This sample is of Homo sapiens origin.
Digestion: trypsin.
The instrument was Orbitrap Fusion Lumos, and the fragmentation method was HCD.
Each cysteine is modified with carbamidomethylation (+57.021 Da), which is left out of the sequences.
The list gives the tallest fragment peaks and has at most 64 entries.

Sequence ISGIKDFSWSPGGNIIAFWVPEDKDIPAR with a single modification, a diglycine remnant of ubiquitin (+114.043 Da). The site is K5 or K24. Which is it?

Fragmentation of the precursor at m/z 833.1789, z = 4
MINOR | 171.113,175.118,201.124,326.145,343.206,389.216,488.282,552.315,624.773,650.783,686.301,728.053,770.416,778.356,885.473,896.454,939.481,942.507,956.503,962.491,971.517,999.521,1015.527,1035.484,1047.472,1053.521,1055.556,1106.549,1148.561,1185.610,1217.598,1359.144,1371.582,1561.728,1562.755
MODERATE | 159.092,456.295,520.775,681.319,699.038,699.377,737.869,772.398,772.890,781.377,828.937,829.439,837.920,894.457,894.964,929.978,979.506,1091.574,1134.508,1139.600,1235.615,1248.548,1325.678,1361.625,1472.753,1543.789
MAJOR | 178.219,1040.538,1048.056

The ions y19^3 at 699.038, y9 at 1040.538 and y19^2 at 1048.056 fit K5 and not K24. The location is K5: ISGIK(gg)DFSWSPGGNIIAFWVPEDKDIPAR.

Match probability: 99%
Peak labels: 159.092: imm W | 175.118: y1 | 201.124: b2 | 326.145: int. PGGN | 343.206: y3 | 456.295: y4 | 520.775: y9^2 | 552.315: int. PGGNII | 699.038: y19^3 | 699.377: y19^3+i | 728.053: y20^3 | 772.398: y13^2 | 828.937: y14^2 | 829.439: y14^2+i | 885.473: y15^2 | 942.507: y16^2 | 962.491: b8 | 999.521: y18^2 | 1040.538: y9 | 1048.056: y19^2 | 1091.574: y20^2 | 1139.600: y10 | 1148.561: b9 | 1185.610: b21-NH3^2 | 1217.598: b10-H2O | 1235.615: b10 | 1325.678: y11 | 1472.753: y12 | 1543.789: y13
Probable second peptide in the scan: GLADKQGPEECDAVALLSLINSCDHFVVDR (4+), giving 171.113: b2 | 389.216: y3 | 488.282: y4 | 1047.472: y8 | 1248.548: y10 | 1361.625: y11 | 1371.582: b13